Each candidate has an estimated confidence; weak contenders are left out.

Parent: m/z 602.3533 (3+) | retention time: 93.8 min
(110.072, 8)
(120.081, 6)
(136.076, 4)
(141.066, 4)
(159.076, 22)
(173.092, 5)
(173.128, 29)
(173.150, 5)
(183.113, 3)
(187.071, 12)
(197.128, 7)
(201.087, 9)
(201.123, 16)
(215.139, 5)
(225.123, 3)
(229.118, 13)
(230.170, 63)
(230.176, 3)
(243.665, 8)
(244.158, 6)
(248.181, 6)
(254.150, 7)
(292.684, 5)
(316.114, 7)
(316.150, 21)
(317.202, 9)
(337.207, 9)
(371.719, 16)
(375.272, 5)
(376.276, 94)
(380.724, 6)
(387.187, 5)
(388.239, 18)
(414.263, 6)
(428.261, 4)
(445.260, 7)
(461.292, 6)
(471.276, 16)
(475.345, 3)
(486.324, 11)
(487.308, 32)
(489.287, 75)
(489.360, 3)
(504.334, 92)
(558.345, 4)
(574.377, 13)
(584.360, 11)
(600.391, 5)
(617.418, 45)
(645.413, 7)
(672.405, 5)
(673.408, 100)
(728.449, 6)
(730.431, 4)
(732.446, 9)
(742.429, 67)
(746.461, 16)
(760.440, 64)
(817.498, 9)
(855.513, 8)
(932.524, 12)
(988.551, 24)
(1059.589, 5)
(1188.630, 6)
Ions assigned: b5 (673.408) | y1 (376.276) | y2 (504.334) | b3 (489.287) | b6-H2O (742.429) | b6 (760.440) | intact tag (230.170) | y3 (617.418) | y2-NH3 (487.308) | internal SI-CO (173.128) | b8 (988.551) | internal AS (159.076) | internal SID (316.150) | b2 (388.239) | b3-H2O (471.276) | internal SI (201.123) | y4 (746.461) | internal ID (229.118) | internal DA (187.071) | y6 (932.524) | b4-H2O (584.360) | y2-H2O (486.324) | internal AE (201.087) | y5 (817.498) | b1 (317.202) | a6 (732.446) | b7-H2O (855.513) | a5 (645.413) | internal TL-H2O (197.128) | internal DAE (316.114) | b10 (1188.630) | a3 (461.292) | y2-NH3²⁺ (244.158) | y4-H2O (728.449) | b9 (1059.589) | y3-NH3 (600.391) | internal TL (215.139) | internal ASID (387.187) | internal AT (173.092) | internal AS-H2O (141.066) | internal SI-H2O (183.113)
Candidate: (+229.16)-SATLASIDAELQK(+229.16) [99%]
Monoisotopic mass: 1804.0348 Da; Explained intensity: 87%; Protein: Kinesin-1 heavy chain (KIF5B, P33176); Protein's organism: Homo sapiens

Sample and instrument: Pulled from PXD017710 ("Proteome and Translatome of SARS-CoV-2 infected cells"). The biological source of the sample is Homo sapiens. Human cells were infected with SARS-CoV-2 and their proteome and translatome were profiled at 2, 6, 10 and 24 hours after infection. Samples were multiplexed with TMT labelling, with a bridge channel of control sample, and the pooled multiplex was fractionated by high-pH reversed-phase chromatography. Conditions of this sample: run type: fraction series; material: cells; fraction: 4. Digest: trypsin. Spectra were acquired by HCD fragmentation; the instrument was Q Exactive HF.